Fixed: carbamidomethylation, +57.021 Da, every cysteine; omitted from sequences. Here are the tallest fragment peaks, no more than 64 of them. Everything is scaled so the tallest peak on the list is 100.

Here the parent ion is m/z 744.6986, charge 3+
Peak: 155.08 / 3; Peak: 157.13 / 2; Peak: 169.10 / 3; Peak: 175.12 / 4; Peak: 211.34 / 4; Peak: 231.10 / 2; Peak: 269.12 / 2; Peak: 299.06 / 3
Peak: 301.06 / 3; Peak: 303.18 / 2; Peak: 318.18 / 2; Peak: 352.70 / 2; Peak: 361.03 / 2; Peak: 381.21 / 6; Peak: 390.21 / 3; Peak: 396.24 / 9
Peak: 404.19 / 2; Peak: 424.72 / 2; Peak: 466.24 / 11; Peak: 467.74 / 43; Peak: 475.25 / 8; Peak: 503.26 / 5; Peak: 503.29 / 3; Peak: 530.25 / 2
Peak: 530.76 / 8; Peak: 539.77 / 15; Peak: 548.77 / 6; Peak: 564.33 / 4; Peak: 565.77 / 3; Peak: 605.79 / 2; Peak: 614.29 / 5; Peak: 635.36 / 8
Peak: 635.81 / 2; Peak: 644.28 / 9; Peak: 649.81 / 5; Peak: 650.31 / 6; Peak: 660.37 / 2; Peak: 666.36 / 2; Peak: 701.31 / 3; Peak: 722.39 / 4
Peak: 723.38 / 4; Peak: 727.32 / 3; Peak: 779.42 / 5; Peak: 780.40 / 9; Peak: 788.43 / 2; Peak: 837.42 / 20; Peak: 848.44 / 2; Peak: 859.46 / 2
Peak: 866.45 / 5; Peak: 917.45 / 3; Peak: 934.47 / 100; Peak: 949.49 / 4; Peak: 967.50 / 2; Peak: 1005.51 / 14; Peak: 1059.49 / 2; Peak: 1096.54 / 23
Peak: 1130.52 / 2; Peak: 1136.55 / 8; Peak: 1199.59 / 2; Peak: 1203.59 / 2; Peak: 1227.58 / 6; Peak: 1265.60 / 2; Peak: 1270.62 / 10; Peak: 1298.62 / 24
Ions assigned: 175.12 -> y1 +R, 303.18 -> y2 +Q, 503.29 -> y4 +TV, 666.36 -> y5 +Y, 723.38 -> y6 +G, 780.40 -> y7 +G, 837.42 -> y8 +G, 934.47 -> y9 +P, 467.74 -> y9++, 1005.51 -> y10 +A, 503.26 -> y10++, 1136.55 -> y11 +M, 1265.60 -> y12 +E, 396.24 -> b4, 564.33 -> b6 +PA, 635.36 -> b7 +A, 318.18 -> b7++, 722.39 -> b8 +S, 779.42 -> b9 +G, 390.21 -> b9++, 866.45 -> b10 +S, 967.50 -> b11 +T, 1096.54 -> b12 +E, 548.77 -> b12++, 1227.58 -> b13 +M, 614.29 -> b13++, 1298.62 -> b14 +A, 649.81 -> b14++, 917.45 -> y9-NH3, 352.70 -> b8-H2O++, 381.21 -> b9-H2O++, 848.44 -> b10-H2O, 424.72 -> b10-H2O++, 949.49 -> b11-H2O, 475.25 -> b11-H2O++, 539.77 -> b12-H2O++, 1199.59 -> a13, 1270.62 -> a14, 155.08 -> internal-PG, 169.10 -> internal-AP, 231.10 -> internal-TE, 269.12 -> internal-PGGG, 650.31 -> b14++ iso1
Assignment: RAPAPAASGSTEMAPGGGYTVQR (prob. 0.99)
Bond coverage: 17 of 22; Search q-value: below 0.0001; Taxon: Cupriavidus necator

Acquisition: Sample: Cupriavidus necator H16. Sample details: strain: H16 (DSM 428); genome: GCA_000009285.2; material: whole cells; setting: chemostat steady state; medium: minimal medium, ammonium limitation (fructose carbon source); dilution rate: 0.20 per hour. Proteolytic enzyme: trypsin. MS instrument: Q Exactive HF | fragmentation: HCD.